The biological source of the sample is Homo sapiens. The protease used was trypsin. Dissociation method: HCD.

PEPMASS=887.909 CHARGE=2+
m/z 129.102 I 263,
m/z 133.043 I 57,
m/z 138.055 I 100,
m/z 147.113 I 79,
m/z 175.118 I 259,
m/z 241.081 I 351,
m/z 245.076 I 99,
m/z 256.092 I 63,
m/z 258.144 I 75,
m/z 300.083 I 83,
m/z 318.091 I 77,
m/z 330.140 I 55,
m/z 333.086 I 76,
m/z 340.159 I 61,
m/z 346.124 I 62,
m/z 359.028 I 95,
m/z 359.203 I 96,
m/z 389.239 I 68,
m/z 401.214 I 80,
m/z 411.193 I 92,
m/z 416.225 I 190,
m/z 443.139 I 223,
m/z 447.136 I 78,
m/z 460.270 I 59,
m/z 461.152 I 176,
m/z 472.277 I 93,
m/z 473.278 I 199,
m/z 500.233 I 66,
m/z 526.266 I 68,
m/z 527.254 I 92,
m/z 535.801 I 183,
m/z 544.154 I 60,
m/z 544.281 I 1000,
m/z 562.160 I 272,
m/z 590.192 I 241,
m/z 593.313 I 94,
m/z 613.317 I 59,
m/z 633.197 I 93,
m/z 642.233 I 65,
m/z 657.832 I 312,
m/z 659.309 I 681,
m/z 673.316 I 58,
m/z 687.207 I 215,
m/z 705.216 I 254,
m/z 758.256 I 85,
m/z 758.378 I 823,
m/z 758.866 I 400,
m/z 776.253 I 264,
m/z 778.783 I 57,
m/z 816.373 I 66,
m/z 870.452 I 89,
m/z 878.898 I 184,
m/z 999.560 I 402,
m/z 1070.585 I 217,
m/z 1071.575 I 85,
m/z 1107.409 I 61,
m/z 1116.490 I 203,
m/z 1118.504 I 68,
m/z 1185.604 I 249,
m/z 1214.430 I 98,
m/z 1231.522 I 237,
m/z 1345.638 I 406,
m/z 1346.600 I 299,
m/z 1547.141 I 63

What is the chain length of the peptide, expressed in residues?
16 residues in total.

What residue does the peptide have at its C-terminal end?
R, that is, arginine.

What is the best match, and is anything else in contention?
[+42.0106]-TDSDEDALKVDQGPSR, 99%

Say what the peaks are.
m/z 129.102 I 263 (none),
m/z 133.043 I 57 (none),
m/z 138.055 I 100 (none),
m/z 147.113 I 79 (none),
m/z 175.118 I 259 (y1),
m/z 241.081 I 351 (b2-H2O),
m/z 245.076 I 99 (int. DE),
m/z 256.092 I 63 (none),
m/z 258.144 I 75 (none),
m/z 300.083 I 83 (int. DSD-H2O),
m/z 318.091 I 77 (int. DSD),
m/z 330.140 I 55 (none),
m/z 333.086 I 76 (none),
m/z 340.159 I 61 (none),
m/z 346.124 I 62 (b3),
m/z 359.028 I 95 (none),
m/z 359.203 I 96 (y3),
m/z 389.239 I 68 (none),
m/z 401.214 I 80 (none),
m/z 411.193 I 92 (none),
m/z 416.225 I 190 (y4),
m/z 443.139 I 223 (b4-H2O),
m/z 447.136 I 78 (int. DSDE),
m/z 460.270 I 59 (none),
m/z 461.152 I 176 (b4),
m/z 472.277 I 93 (none),
m/z 473.278 I 199 (none),
m/z 500.233 I 66 (none),
m/z 526.266 I 68 (y5-H2O),
m/z 527.254 I 92 (y5-NH3),
m/z 535.801 I 183 (y10²⁺),
m/z 544.154 I 60 (none),
m/z 544.281 I 1000 (y5),
m/z 562.160 I 272 (none),
m/z 590.192 I 241 (b5),
m/z 593.313 I 94 (y11²⁺),
m/z 613.317 I 59 (none),
m/z 633.197 I 93 (none),
m/z 642.233 I 65 (none),
m/z 657.832 I 312 (y12²⁺),
m/z 659.309 I 681 (y6),
m/z 673.316 I 58 (none),
m/z 687.207 I 215 (b6-H2O),
m/z 705.216 I 254 (b6),
m/z 758.256 I 85 (b7-H2O),
m/z 758.378 I 823 (y7),
m/z 758.866 I 400 (y14²⁺),
m/z 776.253 I 264 (b7),
m/z 778.783 I 57 (none),
m/z 816.373 I 66 (y15²⁺),
m/z 870.452 I 89 (none),
m/z 878.898 I 184 (precursor-H2O²⁺),
m/z 999.560 I 402 (y9),
m/z 1070.585 I 217 (y10),
m/z 1071.575 I 85 (none),
m/z 1107.409 I 61 (none),
m/z 1116.490 I 203 (b10),
m/z 1118.504 I 68 (none),
m/z 1185.604 I 249 (y11),
m/z 1214.430 I 98 (none),
m/z 1231.522 I 237 (b11),
m/z 1345.638 I 406 (none),
m/z 1346.600 I 299 (none),
m/z 1547.141 I 63 (none)